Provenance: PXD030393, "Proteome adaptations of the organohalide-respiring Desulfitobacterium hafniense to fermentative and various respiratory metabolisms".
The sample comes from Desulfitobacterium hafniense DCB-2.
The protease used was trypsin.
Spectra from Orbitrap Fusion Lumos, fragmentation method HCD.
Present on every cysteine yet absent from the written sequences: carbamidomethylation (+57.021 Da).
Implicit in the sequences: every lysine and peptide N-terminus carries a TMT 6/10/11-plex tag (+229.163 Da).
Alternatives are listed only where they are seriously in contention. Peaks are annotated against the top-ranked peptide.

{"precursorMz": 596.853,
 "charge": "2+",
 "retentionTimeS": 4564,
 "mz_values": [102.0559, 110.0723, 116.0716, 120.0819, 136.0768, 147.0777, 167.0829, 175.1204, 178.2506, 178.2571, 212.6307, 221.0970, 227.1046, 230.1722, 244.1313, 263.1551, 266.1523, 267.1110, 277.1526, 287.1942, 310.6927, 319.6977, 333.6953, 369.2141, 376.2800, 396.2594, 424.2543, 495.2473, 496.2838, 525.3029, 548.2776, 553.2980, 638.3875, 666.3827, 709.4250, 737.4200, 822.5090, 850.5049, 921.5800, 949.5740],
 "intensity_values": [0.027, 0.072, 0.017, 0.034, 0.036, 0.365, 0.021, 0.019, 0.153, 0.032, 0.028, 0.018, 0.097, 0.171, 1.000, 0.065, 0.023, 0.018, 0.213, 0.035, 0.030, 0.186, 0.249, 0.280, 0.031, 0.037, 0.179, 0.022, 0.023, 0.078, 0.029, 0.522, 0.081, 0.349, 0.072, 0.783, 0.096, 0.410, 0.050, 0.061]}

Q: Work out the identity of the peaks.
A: 147.0777 = y1+ +Q; 244.1313 = y2+ +P; 287.1942 = b1+ +G; 424.2543 = b2+ +H; 553.2980 = b3+ +E; 666.3827 = b4+ +I; 333.6953 = b4++; 737.4200 = b5+ +A; 369.2141 = b5++; 850.5049 = b6+ +L; 949.5740 = b7+ +V; 227.1046 = y2-NH3+; 396.2594 = a2+; 525.3029 = a3+; 638.3875 = a4+; 709.4250 = a5+; 822.5090 = a6+; 921.5800 = a7+; 267.1110 = int(HE); 102.0559 = Imm-E; 110.0723 = Imm-H; 230.1722 = tag ion

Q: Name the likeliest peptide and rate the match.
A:
  GHEIALVPQ - 0.99